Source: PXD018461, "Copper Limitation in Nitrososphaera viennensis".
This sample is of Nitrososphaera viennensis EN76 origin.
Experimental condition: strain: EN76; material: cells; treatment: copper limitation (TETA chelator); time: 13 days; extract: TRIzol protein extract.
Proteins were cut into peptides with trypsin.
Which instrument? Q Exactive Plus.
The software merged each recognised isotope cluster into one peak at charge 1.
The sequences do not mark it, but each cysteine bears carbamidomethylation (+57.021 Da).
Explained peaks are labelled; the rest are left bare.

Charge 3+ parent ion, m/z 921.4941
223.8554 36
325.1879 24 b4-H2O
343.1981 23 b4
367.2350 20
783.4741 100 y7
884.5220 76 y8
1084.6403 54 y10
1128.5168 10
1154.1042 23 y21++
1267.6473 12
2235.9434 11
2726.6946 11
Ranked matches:
1. ALASIGFLNEKDGQSFSITPLGELVR (0.60)
2. another sequence or form (0.40)
Observed mass: 2761.460 Da